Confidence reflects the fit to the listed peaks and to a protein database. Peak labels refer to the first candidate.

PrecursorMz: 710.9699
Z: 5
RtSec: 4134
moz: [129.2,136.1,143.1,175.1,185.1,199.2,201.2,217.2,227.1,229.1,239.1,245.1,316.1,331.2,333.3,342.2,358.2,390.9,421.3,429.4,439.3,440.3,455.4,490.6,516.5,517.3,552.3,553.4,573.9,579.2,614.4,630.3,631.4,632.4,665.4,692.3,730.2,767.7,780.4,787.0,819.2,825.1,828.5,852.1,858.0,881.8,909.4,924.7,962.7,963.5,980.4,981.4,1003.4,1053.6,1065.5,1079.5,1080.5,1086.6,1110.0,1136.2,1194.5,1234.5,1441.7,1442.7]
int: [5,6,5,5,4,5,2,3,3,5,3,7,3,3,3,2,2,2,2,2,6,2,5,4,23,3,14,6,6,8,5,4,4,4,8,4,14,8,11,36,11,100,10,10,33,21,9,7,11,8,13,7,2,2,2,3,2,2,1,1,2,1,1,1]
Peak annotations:
immonium Y: 136.1
y1+: 175.1
b2+: 239.1
y2-NH3+: 245.1
b6++: 333.3
b7++: 390.9
b4-H2O+: 421.3
b8++: 455.4
y10++: 516.5
b5+: 552.3
b5+ M+1: 553.4
y11++: 573.9
y12++: 630.3
b6+: 665.4
y20+++: 730.2
b7+: 780.4
y22+++: 787.0
y23-NH3+++ or y23-H2O+++: 819.2
y23+++: 825.1
y24-H2O+++ or y24-NH3+++: 852.1
y24+++: 858.0
y25+++: 881.8
b8+: 909.4
y27+++: 962.7
b9+: 980.4
b9+ M+1: 981.4
b10+: 1079.5
b10+ M+1: 1080.5
Possible peptides:
- HTTVLLDEAVNGLNIRPDGIYIDGTFGRGGHSR, 99%
Modifications: none; Precursor error: +1.5 ppm; Explained intensity: 74%

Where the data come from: Protease used: trypsin. Fragmentation by HCD; spectra measured on Orbitrap Fusion. The fragment scans are low resolution (about ±0.5 m/z).